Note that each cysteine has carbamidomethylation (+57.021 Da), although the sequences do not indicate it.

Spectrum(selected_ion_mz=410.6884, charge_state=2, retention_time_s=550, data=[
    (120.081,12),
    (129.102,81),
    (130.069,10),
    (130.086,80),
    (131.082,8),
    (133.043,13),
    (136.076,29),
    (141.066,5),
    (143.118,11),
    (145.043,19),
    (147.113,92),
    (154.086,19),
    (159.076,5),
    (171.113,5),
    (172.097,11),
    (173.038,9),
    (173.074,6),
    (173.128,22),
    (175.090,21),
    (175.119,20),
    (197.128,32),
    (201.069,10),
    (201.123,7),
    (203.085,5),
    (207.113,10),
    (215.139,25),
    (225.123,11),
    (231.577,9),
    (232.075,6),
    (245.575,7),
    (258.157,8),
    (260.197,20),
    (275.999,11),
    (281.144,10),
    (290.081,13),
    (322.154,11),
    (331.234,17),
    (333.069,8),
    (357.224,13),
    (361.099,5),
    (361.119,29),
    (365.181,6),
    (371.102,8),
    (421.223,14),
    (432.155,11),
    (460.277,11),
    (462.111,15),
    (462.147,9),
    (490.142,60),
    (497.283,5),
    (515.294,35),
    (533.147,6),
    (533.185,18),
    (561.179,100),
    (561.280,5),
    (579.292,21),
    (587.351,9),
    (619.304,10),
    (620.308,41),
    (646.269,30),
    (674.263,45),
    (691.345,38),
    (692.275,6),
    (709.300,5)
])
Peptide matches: not identified
Observed mass: 819.362 Da

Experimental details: Sample origin: Homo sapiens. Sample conditions: material: oocyte (single cell); time: metaphase II; treatment: in vitro maturation. The sample was digested using trypsin. Note that the data were acquired on Q Exactive HF with HCD fragmentation.